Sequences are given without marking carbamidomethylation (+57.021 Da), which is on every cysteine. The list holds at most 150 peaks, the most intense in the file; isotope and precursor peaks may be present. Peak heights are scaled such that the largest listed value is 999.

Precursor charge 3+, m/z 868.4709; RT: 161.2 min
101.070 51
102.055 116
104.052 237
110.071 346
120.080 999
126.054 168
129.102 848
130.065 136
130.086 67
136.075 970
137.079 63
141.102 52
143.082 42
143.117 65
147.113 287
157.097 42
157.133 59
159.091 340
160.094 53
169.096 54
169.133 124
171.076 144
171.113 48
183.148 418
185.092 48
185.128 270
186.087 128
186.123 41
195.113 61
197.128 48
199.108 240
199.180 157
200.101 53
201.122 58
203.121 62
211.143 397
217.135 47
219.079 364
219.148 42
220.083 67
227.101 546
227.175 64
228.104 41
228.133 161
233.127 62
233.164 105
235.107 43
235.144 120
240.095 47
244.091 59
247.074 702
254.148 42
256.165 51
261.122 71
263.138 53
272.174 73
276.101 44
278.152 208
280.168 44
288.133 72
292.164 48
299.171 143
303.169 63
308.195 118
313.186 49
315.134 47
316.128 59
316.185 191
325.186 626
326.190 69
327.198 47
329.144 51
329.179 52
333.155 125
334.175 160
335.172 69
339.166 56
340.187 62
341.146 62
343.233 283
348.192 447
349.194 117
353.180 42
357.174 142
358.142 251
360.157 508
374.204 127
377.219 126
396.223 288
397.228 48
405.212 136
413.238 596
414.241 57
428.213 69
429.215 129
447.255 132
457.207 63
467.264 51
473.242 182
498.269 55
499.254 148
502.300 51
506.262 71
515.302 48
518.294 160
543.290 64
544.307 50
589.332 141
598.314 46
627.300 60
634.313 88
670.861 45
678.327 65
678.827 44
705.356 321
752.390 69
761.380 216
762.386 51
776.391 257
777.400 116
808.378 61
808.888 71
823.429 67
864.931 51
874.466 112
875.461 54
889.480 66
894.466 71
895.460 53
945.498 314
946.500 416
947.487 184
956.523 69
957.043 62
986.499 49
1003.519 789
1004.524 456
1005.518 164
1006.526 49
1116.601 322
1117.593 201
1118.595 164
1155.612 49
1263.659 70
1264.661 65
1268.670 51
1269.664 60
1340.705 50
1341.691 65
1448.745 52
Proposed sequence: LAYVAAGDLAPINAFIGGLAAQEVMK (almost certain)
Mods: none; Formula: C119H191N29O34S; Monoisotopic mass: 2602.3829 Da; Error: +3.1 ppm; Bonds covered: 22 of 25; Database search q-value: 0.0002; Protein: Ubiquitin-like modifier-activating enzyme 1 (Uba1, Q02053)
Fragment annotation: 101.070: imm. Q, 102.055: imm. E, 104.052: imm. M, 120.080: imm. F, 129.102: y(1)-18, 130.086: y(1)-17, 136.075: imm. Y, 137.079: imm. Y iso1, 147.113: y(1), 157.133: a(2), 185.128: b(2), 200.101: internal AAG, 228.133: internal IGG, 244.091: internal AGD, 256.165: internal LAA, 261.122: y(2)-17, 278.152: y(2), 299.171: internal INA, 313.186: internal GLAA, 325.186: internal PIN, 326.190: internal PIN iso1, 329.144: internal AQE, 333.155: internal NAF, 334.175: internal AYV, 339.166: internal QEV-18, 348.192: b(3), 349.194: b(3) iso1, 353.180: y(6)(2+), 357.174: internal QEV, 360.157: internal EVM, 377.219: y(3), 396.223: internal APIN, 397.228: internal APIN iso1, 405.212: internal AYVA, 428.213: internal AQEV, 447.255: b(4), 506.262: y(4), 518.294: b(5), 543.290: internal PINAF, 589.332: b(6), 634.313: y(5), 705.356: y(6), 761.380: b(8), 762.386: b(8) iso1, 776.391: y(7), 777.400: y(7) iso1, 874.466: b(9), 889.480: y(8), 945.498: b(10), 946.500: y(9), 986.499: y(10)-17, 1003.519: y(10), 1004.524: y(10) iso1, 1005.518: y(10) iso2, 1006.526: y(10) iso3, 1116.601: y(11), 1263.659: y(12), 1264.661: y(12) iso1, 1269.664: b(13), 1340.705: b(14), 1448.745: y(14)

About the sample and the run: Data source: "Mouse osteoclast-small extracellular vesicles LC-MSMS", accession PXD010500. The material is from Mus musculus. The sample: strain: RAW264.7; material: small extracellular vesicles from maturing osteoclasts; treatment: RANKL 100 ng/mL and M-CSF 10 ng/mL; medium: alpha-MEM with 10% FBS; extract: 100,000 g pellet, tryptic digest. Digestion was done with trypsin. The spectra were recorded on Q Exactive.